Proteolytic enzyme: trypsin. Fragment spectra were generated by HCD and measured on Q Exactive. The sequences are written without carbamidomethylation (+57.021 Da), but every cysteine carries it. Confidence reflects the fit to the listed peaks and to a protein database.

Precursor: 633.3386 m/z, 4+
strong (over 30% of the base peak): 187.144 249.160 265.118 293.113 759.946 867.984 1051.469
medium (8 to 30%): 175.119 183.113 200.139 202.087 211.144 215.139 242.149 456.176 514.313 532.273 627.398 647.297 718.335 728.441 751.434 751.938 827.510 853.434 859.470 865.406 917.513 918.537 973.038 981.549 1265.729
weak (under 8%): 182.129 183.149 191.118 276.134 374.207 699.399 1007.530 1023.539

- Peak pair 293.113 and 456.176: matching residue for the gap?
  Spacing 163.063 -> tyrosine (Y), residue mass 163.063.

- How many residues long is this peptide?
  A total of 22 residues.

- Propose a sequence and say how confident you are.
  YEYIQVSEPRPGVGQVTLNRPK
Confidence in the match: 99%

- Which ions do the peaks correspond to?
  int. TL-CO	187.144
int. TL	215.139
int. IQ	242.149
a2	265.118
b2	293.113
b3	456.176
y4	514.313
y5	627.398
y6	728.441
y14-NH3(2+)	751.434
y14-NH3(2+) isotope	751.938
y14(2+)	759.946
y7	827.510
y16-NH3(2+)	859.470
b7-H2O	865.406
y16(2+)	867.984
y17(2+)	917.513
y18-NH3(2+)	973.038
y18(2+)	981.549
y12	1265.729

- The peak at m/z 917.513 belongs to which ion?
  The signal at m/z 917.513 corresponds to y17(2+), namely the last 17 residues (VSEPRPGVGQVTLNRPK), charge 2+.

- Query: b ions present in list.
  b2 and b3.